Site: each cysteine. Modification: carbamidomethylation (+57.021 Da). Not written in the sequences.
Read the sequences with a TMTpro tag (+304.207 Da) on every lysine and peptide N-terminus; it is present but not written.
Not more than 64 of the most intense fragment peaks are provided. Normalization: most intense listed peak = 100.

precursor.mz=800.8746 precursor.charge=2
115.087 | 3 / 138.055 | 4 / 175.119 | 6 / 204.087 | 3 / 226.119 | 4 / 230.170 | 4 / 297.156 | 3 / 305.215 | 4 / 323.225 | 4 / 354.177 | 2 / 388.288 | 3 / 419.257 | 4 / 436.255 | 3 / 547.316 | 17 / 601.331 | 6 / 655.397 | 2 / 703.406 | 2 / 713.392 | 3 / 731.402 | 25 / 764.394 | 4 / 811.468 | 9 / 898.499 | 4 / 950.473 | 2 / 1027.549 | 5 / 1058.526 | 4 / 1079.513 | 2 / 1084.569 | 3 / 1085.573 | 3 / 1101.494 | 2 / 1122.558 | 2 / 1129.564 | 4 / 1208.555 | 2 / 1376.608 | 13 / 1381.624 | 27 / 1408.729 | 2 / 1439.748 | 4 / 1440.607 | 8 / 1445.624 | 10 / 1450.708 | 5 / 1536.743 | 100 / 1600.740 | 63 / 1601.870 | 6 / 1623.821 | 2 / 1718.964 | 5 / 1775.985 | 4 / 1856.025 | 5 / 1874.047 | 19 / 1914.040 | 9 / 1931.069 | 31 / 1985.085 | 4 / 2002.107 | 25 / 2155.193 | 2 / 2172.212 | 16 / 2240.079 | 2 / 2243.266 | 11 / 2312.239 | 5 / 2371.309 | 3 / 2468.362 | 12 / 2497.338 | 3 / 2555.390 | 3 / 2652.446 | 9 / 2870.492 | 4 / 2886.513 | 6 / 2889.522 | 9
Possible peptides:
1. MQAEWEEM[Oxidation]AR (0.90)
Mods: oxidation on M8
Chemical formula: C61[13C]7H106N16[15N]2O22S2
Precursor error: +0.0 ppm
Bonds covered: 6 of 9
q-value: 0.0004
Stretches of unproven order: Q2-E4, M8-A9
Matched peaks: {"175.12": "y_1", "305.22": "intact tag", "436.26": "b_1", "764.39": "b_4", "950.47": "b_5", "1079.51": "b_6", "1101.49": "y_9-64", "1208.56": "b_7", "1600.74": "prec"}

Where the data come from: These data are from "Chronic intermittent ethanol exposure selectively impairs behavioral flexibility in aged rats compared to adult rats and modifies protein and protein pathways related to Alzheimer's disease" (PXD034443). The biological material was derived from Rattus norvegicus. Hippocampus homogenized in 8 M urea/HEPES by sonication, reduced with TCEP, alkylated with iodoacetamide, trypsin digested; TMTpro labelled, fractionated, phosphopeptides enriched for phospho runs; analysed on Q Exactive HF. Experimental condition: material: hippocampus; time: young adult (8 weeks old at start); tmt mix: ethanol gavage and water gavage rats; fraction: 13. Proteolysis was carried out with trypsin. Acquired on Q Exactive HF.